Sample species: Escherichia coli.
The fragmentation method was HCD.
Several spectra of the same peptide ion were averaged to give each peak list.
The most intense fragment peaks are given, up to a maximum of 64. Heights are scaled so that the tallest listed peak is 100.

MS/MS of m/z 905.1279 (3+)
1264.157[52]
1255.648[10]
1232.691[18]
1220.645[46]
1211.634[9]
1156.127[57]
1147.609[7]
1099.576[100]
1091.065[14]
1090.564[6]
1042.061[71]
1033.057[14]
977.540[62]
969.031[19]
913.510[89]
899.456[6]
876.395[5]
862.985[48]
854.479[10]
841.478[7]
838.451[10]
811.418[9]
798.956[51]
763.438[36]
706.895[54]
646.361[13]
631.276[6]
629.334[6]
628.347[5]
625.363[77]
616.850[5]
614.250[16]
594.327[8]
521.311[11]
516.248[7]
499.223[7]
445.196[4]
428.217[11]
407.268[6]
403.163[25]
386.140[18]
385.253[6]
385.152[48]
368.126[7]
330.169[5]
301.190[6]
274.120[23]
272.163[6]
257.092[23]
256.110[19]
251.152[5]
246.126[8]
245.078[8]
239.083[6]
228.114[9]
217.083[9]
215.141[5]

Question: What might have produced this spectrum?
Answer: WSELDEQTQALYPQQNLRQPIR
Conf.: confident

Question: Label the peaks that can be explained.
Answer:
625.363: y10++
706.895: y11++ +Y
763.438: y12++ +L
798.956: y13++ +A
862.985: y14++ +Q
913.510: y15++ +T
977.540: y16++ +Q
1042.061: y17++ +E
1099.576: y18++ +D
1156.127: y19++ +L
1220.645: y20++ +E
1264.157: y21++ +S
274.120: b2+ +WS
403.163: b3+ +E
516.248: b4+ +L
631.276: b5+ +D
1232.691: y10-NH3+
616.850: y10-NH3++
854.479: y14-NH3++
969.031: y16-NH3++
1033.057: y17-H2O++
1090.564: y18-H2O++
1091.065: y18-NH3++
1147.609: y19-NH3++
1211.634: y20-H2O++
1255.648: y21-NH3++
256.110: b2-H2O+
385.152: b3-H2O+
246.126: a2+
899.456: prec-NH3+++
217.083: SE internal
245.078: DE internal
330.169: SEL internal
445.196: SELD internal

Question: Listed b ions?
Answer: b2, b3, b4 and b5.

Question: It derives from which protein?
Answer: Riboflavin biosynthesis protein RibD (ribD, P25539), residues 208 to 229.